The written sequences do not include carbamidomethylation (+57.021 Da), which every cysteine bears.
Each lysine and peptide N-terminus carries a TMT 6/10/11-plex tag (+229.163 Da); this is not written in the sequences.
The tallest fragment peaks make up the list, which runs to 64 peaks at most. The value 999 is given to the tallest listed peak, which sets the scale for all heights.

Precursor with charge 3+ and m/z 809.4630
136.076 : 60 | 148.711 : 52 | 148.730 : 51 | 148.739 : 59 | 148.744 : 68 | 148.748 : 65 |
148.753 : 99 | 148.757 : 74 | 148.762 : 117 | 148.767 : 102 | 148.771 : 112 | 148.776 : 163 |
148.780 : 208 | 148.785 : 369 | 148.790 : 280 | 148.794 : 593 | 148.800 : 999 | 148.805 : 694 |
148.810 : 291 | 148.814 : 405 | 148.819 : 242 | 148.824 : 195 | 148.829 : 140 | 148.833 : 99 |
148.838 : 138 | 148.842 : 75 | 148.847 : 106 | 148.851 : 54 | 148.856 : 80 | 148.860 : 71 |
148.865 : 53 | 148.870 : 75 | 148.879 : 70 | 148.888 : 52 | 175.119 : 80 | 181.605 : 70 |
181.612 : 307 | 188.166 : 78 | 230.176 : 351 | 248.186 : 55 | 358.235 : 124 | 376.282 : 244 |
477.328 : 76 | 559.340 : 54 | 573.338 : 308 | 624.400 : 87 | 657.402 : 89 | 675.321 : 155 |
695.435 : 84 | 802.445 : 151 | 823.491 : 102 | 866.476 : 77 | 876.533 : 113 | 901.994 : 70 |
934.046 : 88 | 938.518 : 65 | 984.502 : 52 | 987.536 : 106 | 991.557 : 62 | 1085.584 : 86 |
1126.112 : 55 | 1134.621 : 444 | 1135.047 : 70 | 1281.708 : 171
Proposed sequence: QSDDLKPVFDQAFTK, probability 0.99
Modifications: only the fixed ones; Chemical formula: C102[13C]12H179N22[15N]3O32; Theoretical neutral mass: 2425.3462 Da; Error: +8.7 ppm; Bond coverage: 12 of 14; Neutral mass: 2425.367 Da; Order taken from the database: L5-K6, P7-V8
Annotated peaks:
136.076 : 60 none | 148.711 : 52 none | 148.730 : 51 none | 148.739 : 59 none | 148.744 : 68 none | 148.748 : 65 none |
148.753 : 99 none | 148.757 : 74 none | 148.762 : 117 none | 148.767 : 102 none | 148.771 : 112 none | 148.776 : 163 none |
148.780 : 208 none | 148.785 : 369 none | 148.790 : 280 none | 148.794 : 593 none | 148.800 : 999 none | 148.805 : 694 none |
148.810 : 291 none | 148.814 : 405 none | 148.819 : 242 none | 148.824 : 195 none | 148.829 : 140 none | 148.833 : 99 none |
148.838 : 138 none | 148.842 : 75 none | 148.847 : 106 none | 148.851 : 54 none | 148.856 : 80 none | 148.860 : 71 none |
148.865 : 53 none | 148.870 : 75 none | 148.879 : 70 none | 148.888 : 52 none | 175.119 : 80 none | 181.605 : 70 none |
181.612 : 307 none | 188.166 : 78 none | 230.176 : 351 none | 248.186 : 55 none | 358.235 : 124 b1 | 376.282 : 244 y1 |
477.328 : 76 y2 | 559.340 : 54 none | 573.338 : 308 b6²⁺ | 624.400 : 87 y3 | 657.402 : 89 none | 675.321 : 155 b4 |
695.435 : 84 y4 | 802.445 : 151 b10²⁺ | 823.491 : 102 y5 | 866.476 : 77 b11²⁺ | 876.533 : 113 y11²⁺ | 901.994 : 70 b12²⁺ |
934.046 : 88 y12²⁺ | 938.518 : 65 y6 | 984.502 : 52 none | 987.536 : 106 none | 991.557 : 62 y13²⁺ | 1085.584 : 86 y7 |
1126.112 : 55 none | 1134.621 : 444 none | 1135.047 : 70 none | 1281.708 : 171 y9

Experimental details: The sample was obtained from Escherichia coli. Experimental condition: strain: DH5-alpha; material: cell lysate digest; medium: LB broth. Digest: trypsin. Fragmentation by HCD; spectra measured on Orbitrap Fusion.